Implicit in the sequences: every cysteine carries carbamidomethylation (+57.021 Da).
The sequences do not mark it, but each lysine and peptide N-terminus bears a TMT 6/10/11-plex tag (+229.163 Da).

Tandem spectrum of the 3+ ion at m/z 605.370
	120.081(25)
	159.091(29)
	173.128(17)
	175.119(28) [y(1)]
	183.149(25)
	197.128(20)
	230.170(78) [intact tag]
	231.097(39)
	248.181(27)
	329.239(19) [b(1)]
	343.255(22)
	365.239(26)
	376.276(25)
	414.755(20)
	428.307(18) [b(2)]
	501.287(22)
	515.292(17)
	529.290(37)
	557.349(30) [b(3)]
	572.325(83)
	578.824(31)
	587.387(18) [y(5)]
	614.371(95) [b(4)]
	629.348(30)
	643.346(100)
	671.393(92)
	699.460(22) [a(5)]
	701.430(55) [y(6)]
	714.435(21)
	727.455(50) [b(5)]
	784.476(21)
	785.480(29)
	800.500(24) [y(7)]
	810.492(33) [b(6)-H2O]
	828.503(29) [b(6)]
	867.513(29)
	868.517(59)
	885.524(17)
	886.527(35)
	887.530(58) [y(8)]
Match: VVEGITVSVNSIVIR, 99%
Monoisotopic mass: 1813.0876 Da; Matched intensity: 38%; Bonds covered: 11 of 14; Protein match: Similar to CG31653-PA, isoform CRA_a (Bltp3b, A6IFS5); Position in protein: 121-135; Species: Rattus norvegicus

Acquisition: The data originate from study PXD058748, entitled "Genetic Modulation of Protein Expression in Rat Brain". Species: Rattus norvegicus. The sample: material: whole brain. Digestion of the proteins employed trypsin. Acquired on Orbitrap Fusion with HCD.